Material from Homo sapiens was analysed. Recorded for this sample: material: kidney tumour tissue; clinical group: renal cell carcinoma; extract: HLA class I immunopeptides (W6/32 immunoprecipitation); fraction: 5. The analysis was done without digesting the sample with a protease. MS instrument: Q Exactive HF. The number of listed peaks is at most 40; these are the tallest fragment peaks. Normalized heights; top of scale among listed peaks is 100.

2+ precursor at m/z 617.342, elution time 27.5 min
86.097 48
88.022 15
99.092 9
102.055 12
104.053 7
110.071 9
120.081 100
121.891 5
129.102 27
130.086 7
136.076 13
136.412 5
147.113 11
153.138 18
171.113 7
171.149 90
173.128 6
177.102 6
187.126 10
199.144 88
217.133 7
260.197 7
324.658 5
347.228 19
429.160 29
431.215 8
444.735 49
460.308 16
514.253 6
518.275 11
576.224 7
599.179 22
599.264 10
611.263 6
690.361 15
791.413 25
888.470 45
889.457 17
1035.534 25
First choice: VVFPTDDISLK
Certainty: 0.99
PTMs: none | Elemental formula: C57H92N12O18 | Explained intensity: 74% | Protein match: Neural cell adhesion molecule L1 (L1CAM, P32004) | Protein positions: 46-56 | Species: Homo sapiens | Neutral mass: 1232.669 Da | Order taken from the database: none
Marked peaks: 86.097: imm L/I | 120.081: imm F | 129.102: y1-H2O | 130.086: y1-NH3 | 147.113: y1 | 171.149: a2 | 199.144: b2 | 260.197: y2 | 347.228: y3 | 429.160: internal PTDD | 444.735: y8²⁺ | 460.308: y4 | 518.275: y9²⁺ | 690.361: y6 | 791.413: y7 | 888.470: y8 | 1035.534: y9